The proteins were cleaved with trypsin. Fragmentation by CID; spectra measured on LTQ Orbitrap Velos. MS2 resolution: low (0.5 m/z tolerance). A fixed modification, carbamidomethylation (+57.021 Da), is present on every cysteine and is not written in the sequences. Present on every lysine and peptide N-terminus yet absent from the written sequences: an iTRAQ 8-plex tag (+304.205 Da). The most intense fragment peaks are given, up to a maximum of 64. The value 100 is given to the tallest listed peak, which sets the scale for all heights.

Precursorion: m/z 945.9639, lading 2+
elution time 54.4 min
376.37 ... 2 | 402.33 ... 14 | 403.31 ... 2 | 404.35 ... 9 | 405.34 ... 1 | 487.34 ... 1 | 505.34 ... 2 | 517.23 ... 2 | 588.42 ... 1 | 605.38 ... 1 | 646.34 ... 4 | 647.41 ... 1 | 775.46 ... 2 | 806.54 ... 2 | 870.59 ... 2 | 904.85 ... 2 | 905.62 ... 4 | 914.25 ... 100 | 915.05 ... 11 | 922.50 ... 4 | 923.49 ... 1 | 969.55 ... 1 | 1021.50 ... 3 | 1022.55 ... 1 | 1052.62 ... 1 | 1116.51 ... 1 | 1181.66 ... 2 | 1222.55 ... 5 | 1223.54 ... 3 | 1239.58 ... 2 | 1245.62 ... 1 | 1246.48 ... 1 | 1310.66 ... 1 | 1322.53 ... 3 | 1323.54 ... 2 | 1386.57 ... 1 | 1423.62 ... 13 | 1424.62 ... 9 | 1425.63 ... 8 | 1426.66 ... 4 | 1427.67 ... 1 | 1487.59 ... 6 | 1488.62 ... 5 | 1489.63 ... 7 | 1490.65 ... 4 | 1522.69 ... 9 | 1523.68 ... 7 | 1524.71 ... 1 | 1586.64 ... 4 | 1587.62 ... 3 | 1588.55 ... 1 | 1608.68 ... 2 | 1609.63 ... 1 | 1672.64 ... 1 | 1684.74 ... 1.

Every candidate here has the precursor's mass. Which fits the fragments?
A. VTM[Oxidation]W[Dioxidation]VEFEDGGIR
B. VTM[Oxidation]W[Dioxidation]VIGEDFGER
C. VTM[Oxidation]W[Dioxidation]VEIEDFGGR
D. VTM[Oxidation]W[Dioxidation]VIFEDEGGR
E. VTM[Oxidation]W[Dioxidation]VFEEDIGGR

Answer: E
Matched b and y ions by option: 14 for A, 12 for B, 9 for C, 10 for D and 16 for E.

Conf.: 0.90
Marked peaks: [(402.33, "y4"), (404.35, "b1"), (1489.63, "b9"), (1487.59, "y12"), (1222.55, "y10-NH3"), (1488.62, "y12 M+1"), (646.34, "y6"), (1490.65, "b9 M+1"), (922.50, "y8"), (1223.54, "y10-NH3 M+1"), (1021.50, "y9"), (403.31, "y4 M+1"), (517.23, "y5"), (775.46, "y7"), (647.41, "y6 M+1"), (923.49, "y8 M+1"), (1022.55, "y9 M+1"), (405.34, "b1 M+1")]